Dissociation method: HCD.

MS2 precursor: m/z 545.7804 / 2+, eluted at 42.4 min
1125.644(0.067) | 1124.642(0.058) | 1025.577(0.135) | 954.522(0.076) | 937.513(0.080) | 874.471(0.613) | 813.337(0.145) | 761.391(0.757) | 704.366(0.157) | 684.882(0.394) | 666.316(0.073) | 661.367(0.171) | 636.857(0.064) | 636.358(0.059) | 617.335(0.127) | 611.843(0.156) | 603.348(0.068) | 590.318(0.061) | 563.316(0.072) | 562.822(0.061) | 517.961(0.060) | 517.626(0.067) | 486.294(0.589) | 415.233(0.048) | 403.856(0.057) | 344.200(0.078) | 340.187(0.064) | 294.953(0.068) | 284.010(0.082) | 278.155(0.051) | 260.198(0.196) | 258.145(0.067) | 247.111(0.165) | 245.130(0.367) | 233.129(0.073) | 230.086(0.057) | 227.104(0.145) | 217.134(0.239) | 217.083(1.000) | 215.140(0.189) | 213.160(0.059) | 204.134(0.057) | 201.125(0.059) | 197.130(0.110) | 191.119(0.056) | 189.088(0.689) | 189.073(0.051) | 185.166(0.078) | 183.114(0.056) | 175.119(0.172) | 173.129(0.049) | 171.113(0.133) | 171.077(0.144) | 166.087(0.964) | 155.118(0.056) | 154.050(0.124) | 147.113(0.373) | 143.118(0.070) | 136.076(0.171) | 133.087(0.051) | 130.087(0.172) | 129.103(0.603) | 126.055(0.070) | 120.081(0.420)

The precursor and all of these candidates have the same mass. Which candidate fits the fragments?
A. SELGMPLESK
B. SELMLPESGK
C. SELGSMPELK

Option C.

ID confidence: very high, 99%
Annotated peaks:
  129.103 y1-H2O
  130.087 y1-NH3
  143.118 internal LG-CO
  147.113 y1
  171.113 internal LG
  189.088 a2
  217.083 b2
  227.104 internal PE
  258.145 internal LGS
  260.198 y2
  340.187 internal PEL
  486.294 y4
  617.335 y5
  704.366 y6
  761.391 y7
  874.471 y8